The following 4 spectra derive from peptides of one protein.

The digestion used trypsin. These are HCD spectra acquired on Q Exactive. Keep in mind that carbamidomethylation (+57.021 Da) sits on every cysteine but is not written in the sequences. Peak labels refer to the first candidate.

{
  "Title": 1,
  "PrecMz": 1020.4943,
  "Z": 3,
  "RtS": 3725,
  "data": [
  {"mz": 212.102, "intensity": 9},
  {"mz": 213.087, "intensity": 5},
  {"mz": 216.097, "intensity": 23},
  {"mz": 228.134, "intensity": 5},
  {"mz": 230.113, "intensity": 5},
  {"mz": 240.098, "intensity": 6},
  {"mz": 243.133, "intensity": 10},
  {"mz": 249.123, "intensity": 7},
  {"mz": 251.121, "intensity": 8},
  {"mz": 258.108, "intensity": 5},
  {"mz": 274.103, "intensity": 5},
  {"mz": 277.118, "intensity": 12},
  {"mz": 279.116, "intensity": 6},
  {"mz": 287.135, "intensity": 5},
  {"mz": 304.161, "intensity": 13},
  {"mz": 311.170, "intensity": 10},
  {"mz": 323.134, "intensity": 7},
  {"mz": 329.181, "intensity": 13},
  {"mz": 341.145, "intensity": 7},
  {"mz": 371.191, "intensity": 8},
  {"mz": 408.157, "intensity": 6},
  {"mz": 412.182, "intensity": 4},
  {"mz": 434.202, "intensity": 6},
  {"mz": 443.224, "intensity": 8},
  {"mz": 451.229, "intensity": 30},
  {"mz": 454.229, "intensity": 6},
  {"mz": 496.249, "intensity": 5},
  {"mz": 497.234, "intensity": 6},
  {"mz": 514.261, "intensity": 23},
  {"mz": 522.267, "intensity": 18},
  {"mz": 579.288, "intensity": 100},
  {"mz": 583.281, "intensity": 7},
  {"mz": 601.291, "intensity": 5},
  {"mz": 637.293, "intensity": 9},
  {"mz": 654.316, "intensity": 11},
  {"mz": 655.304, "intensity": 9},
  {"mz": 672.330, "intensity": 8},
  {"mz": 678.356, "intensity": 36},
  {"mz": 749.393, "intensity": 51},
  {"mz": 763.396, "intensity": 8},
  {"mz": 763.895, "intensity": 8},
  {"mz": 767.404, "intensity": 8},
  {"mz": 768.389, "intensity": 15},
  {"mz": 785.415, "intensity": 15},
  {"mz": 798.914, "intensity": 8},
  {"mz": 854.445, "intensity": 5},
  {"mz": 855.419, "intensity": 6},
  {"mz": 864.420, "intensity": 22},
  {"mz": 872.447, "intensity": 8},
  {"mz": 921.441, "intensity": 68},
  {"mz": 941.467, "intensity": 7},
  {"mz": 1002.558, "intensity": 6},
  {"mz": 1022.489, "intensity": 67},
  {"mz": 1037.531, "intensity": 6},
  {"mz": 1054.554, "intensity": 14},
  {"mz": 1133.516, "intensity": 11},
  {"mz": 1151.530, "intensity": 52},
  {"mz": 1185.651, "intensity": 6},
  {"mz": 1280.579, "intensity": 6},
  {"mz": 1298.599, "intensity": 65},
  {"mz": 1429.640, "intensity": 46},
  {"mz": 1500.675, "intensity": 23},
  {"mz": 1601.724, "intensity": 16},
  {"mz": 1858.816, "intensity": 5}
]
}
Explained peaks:
579.288  y5
921.441  y9
1022.489  y10
1298.599  y12
1151.530  y11
749.393  y7
678.356  y6
451.229  y3
216.097  b2
514.261  b5
864.420  y8
522.267  y4
785.415  b8
768.389  b8-NH3
1054.554  b11-H2O
329.181  b3
304.161  y2
277.118  internal FE
654.316  b7-H2O
1133.516  y11-H2O
311.170  b3-H2O
243.133  internal LE
212.102  internal QT-H2O
655.304  b7-NH3
443.224  b4
371.191  internal LEQ
767.404  b8-H2O
672.330  b7
872.447  b9
583.281  b6-H2O
249.123  internal FE-CO
941.467  b10-H2O
1185.651  b12
497.234  b5-NH3
240.098  internal EQ-H2O
1280.579  y12-H2O
855.419  b9-NH3
434.202  y3-NH3
228.134  internal LN
230.113  internal QT
274.103  internal TGD
258.108  internal EQ
496.249  b5-H2O
601.291  b6
287.135  y2-NH3
Putative peptide: NTLNASALSSILEQTAM(ox)FETGDAVGAFER
Probability: 99%
Also possible: none found

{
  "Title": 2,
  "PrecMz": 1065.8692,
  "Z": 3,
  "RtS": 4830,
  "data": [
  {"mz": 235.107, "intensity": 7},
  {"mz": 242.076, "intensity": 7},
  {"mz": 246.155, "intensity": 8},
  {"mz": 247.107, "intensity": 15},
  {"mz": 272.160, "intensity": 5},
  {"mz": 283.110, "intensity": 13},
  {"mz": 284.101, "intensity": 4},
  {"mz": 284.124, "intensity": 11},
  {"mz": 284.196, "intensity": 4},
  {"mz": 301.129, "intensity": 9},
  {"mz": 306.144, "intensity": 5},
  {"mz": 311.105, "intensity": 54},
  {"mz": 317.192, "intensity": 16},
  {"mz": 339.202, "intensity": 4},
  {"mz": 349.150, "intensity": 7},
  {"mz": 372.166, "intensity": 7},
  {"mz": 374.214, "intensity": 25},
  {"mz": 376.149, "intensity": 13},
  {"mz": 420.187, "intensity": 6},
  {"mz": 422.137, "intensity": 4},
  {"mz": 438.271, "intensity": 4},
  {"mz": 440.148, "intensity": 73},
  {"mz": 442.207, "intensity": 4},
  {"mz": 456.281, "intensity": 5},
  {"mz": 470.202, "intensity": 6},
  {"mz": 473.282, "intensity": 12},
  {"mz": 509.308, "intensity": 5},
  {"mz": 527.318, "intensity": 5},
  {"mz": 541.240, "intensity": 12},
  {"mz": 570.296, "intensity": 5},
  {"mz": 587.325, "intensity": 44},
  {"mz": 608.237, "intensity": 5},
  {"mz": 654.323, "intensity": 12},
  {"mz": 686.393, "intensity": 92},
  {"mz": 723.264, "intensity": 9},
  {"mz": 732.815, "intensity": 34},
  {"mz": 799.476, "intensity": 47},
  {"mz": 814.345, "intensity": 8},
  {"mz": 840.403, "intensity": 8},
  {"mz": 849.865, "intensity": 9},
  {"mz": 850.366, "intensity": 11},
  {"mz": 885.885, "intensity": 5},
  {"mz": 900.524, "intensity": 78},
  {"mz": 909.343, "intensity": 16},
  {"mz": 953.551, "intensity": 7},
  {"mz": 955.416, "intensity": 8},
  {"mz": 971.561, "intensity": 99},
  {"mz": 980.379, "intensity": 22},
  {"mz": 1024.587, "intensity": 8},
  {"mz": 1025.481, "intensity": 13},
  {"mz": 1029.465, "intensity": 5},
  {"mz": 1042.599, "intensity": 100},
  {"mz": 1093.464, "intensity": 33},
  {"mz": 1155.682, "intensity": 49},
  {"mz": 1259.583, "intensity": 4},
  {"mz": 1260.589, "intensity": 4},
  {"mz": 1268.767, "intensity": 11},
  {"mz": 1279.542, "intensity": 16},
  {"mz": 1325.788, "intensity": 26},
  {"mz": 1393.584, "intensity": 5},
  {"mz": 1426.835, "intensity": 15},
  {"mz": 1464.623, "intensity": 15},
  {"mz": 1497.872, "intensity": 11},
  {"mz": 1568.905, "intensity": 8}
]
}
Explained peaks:
1042.599  y11
971.561  y10
686.393  y7
900.524  y9
440.148  b3
311.105  b2
1155.682  y12
799.476  y8
587.325  y6
1093.464  b9
1325.788  y14
374.214  y4
980.379  b8
909.343  b7
317.192  y3
1279.542  b10
247.107  b2-CH4SO
1426.835  y15
1464.623  b12
283.110  a2
376.149  b3-CH4SO
473.282  y5
541.240  internal PADWA
654.323  internal PADWAL
1268.767  y13
1497.872  y16
284.124  internal PAD
301.129  internal WN
723.264  b6
1024.587  y11-H2O
1568.905  y17
246.155  y2
349.150  internal NAY
235.107  internal AY
953.551  y10-H2O
372.166  internal WNA
470.202  internal PADW
420.187  internal NAYA
306.144  internal AYA
272.160  internal TGL
608.237  b5
570.296  y6-NH3
1029.465  b9-CH4SO
1393.584  b11
422.137  b3-H2O
284.196  internal GLL
Putative peptide: M(ox)YEPADWALWNAYAATGLLAATIVNVGAAR
Probability: 99%
Also possible: none found

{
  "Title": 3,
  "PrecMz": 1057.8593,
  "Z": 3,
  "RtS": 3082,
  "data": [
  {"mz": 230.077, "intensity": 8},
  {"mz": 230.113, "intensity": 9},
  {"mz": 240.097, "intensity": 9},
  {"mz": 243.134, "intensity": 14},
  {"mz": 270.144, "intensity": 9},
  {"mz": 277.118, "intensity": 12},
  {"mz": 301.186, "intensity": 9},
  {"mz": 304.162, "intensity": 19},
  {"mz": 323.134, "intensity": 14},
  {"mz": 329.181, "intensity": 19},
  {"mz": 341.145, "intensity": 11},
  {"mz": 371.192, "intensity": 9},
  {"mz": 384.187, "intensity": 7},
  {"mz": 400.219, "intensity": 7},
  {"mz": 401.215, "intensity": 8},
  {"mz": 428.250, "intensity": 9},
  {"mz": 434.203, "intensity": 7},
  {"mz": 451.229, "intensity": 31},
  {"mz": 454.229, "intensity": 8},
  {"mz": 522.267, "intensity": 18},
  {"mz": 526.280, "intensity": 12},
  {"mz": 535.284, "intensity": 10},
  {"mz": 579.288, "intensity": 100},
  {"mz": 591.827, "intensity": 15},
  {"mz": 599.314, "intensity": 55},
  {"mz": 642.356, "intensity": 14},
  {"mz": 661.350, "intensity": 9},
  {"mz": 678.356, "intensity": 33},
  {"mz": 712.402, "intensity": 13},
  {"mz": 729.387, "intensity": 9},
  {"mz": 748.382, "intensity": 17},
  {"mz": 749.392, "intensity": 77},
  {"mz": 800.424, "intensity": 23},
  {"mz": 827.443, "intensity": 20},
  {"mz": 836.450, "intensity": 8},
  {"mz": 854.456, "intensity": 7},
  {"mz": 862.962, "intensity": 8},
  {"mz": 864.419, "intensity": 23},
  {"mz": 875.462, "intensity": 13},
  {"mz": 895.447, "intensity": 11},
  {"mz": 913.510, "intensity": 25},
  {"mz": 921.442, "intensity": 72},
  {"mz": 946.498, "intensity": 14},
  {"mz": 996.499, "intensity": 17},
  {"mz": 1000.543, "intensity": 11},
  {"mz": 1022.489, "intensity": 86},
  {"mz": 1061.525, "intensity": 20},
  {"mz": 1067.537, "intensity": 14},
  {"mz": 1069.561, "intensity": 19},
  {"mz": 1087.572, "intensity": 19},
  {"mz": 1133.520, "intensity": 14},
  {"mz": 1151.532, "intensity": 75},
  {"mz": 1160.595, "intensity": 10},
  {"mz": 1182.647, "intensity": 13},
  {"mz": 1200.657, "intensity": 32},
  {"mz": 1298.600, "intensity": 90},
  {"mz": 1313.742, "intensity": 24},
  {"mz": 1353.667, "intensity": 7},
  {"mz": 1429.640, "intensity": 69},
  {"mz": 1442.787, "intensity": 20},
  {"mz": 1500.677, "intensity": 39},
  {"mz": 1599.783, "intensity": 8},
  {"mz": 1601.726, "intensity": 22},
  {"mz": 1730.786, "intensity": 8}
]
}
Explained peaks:
579.288  y5
1298.600  y12
1022.489  y10
749.392  y7
1151.532  y11
921.442  y9
1429.640  y13
1500.677  y14
678.356  y6
1200.657  b12
451.229  y3
913.510  b9
1313.742  b13
800.424  b8
864.419  y8
1601.726  y15
827.443  b16-H2O^2
1442.787  b14
304.162  y2
1069.561  b11-H2O
1087.572  b11
329.181  internal NTL
522.267  y4
591.827  b12-H2O^2
642.356  b6
1133.520  y11-H2O
243.134  internal LE
1182.647  b12-H2O
277.118  internal FE
1000.543  b10
535.284  b11-H2O^2
729.387  b7
230.113  internal QT
371.192  internal LEQ
862.962  b17-H2O^2
836.450  b16^2
434.203  y3-NH3
400.219  internal TLNA
Putative peptide: KNTLNASALSSILEQTAMFETGDAVGAFER
Probability: 99%
Also possible: none found

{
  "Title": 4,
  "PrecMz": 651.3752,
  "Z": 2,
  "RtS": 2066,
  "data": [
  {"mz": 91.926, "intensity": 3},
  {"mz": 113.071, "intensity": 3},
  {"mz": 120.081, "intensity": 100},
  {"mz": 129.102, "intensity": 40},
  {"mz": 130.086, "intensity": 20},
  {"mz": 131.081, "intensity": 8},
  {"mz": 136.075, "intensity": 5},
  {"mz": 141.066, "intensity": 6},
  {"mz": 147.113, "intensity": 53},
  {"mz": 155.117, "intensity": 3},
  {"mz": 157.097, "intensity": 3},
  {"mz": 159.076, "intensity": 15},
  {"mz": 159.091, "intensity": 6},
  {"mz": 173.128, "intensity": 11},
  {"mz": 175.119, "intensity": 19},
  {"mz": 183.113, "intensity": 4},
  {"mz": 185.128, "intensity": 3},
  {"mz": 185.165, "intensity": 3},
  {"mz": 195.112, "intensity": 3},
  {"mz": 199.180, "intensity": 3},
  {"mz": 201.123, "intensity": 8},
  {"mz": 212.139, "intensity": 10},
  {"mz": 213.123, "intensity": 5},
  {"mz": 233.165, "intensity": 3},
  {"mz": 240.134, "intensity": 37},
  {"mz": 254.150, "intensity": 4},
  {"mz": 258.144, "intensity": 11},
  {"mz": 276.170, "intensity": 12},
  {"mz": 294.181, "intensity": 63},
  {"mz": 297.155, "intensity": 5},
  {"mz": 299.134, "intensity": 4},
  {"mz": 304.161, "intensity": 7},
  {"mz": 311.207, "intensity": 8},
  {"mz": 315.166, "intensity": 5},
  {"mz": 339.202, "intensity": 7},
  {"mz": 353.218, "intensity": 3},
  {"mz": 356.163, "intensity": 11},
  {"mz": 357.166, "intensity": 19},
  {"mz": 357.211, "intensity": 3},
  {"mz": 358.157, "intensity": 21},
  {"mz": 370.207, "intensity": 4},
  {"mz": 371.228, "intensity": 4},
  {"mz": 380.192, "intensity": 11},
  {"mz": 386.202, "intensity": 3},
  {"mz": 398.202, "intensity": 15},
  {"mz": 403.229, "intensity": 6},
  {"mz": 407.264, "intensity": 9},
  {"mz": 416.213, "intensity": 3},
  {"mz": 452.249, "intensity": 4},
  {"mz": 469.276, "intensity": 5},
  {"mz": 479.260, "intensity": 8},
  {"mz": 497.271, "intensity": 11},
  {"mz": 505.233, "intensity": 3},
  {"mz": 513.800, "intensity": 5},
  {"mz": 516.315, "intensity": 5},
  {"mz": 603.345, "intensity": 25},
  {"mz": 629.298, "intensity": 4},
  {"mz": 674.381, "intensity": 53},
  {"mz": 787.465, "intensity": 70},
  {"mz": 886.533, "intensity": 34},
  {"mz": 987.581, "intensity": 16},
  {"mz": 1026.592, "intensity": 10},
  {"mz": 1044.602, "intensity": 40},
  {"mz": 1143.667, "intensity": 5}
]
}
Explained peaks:
787.465  y7
674.381  y6
129.102  internal VG-CO
1044.602  y10
240.134  b3-H2O
886.533  y8
603.345  y5
175.119  y1
987.581  y9
159.076  b2
398.202  b5-H2O
497.271  b6-H2O
173.128  internal TV-CO
258.144  b3
1026.592  y10-H2O
131.081  a2
201.123  internal TV
304.161  y2
141.066  b2-H2O
403.229  y3
315.166  b4
516.315  y4
513.800  y10-H2O^2
297.155  b4-H2O
1143.667  y11
371.228  internal GTVI
183.113  internal TV-H2O
357.211  internal VGTV
157.097  internal VG
416.213  b5
386.202  y3-NH3
185.128  internal IA
Putative peptide: GTVGTVIASLVER
Probability: 99%
Also possible: none found

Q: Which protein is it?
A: Methyl-coenzyme M reductase II subunit beta (mrtB, P21111, Methanothermobacter thermautotrophicus).

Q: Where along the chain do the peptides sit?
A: KNTLNASALSSILEQTAMFETGDAVGAFER (206-235), NTLNASALSSILEQTAMFETGDAVGAFER (207-235), GTVGTVIASLVER (262-274), MYEPADWALWNAYAATGLLAATIVNVGAAR (293-322).

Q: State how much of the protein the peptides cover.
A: Sequence coverage: 73/443 residues, 16%.